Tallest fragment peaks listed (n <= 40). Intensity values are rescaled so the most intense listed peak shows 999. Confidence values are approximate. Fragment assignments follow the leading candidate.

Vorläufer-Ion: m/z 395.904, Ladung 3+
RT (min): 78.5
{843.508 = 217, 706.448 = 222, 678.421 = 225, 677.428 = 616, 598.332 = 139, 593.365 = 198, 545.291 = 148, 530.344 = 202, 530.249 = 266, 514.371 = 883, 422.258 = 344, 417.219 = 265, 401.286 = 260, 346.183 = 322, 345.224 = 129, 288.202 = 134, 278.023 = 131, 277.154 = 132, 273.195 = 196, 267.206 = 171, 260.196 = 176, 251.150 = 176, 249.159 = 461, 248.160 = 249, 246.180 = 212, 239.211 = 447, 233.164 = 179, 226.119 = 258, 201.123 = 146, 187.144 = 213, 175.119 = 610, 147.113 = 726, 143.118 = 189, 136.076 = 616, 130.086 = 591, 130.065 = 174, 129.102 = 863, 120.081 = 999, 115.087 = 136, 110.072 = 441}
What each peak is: 147.113 (y1 +K); 246.180 (y2 +V); 593.365 (y5 +SFL); 706.448 (y6 +L); 843.508 (y7 +H); 422.258 (y7(2+)); 129.102 (y1-H2O); 130.086 (y1-NH3); 110.072 (imm. H); 120.081 (imm. F)
Call: AGTIHLSFLVK (99%)
Mods: none
Chemical formula: C56H92N14O14
Bond coverage: 5 of 10
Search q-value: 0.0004
Protein: Oxidoreductase YrbE (GEV33_010010, A0A8J6HFN3)
Residues: 54-64
Stretches of unproven order: A1-I4, S7-L9

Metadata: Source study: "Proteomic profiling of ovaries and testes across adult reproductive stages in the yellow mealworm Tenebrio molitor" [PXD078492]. Material from Tenebrio molitor was analysed. The sample: material: ovary; time: 1 days post-eclosion. Proteolysis: trypsin. Instrument: Q Exactive HF, HCD.